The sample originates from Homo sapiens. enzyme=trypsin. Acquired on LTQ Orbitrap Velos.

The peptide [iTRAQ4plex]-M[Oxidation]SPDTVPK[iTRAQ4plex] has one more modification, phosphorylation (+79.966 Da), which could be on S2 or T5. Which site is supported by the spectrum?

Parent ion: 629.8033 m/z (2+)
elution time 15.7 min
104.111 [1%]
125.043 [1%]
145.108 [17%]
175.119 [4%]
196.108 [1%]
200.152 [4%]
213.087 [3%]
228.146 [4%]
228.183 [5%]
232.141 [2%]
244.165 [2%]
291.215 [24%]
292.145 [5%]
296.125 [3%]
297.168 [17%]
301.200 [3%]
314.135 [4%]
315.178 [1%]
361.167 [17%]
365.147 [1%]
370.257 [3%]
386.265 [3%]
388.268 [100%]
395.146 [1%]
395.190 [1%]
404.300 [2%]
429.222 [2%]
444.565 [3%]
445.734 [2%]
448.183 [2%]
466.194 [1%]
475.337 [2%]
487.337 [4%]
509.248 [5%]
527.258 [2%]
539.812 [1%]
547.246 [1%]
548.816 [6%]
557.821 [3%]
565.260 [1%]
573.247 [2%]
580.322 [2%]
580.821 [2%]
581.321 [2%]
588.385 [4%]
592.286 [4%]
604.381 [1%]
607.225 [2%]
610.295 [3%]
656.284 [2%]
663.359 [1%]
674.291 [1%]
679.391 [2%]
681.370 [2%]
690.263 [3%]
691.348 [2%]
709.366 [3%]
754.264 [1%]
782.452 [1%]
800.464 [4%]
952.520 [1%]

It is on S2, making the peptide [iTRAQ4plex]-M[Oxidation]S[Phospho]PDTVPK[iTRAQ4plex]. Ion(s) y4 at 588.385 and y6 at 800.464: match for S2, no match for T5.

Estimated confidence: 0.99
Peak assignments:
ion	m/z
cleaved tag	145.108
internal PD	213.087
y1	291.215
b1	292.145
internal PDT-H2O	296.125
internal PDT	314.135
b2-H3PO4	361.167
y2-H2O	370.257
y2	388.268
b2-CH4SO	395.146
y3	487.337
b4-H3PO4	573.247
precursor-H3PO4²⁺	580.821
y4	588.385
b4-CH4SO	607.225
b5-H3PO4	674.291
b5-H2O	754.264
y6-H2O	782.452
y6	800.464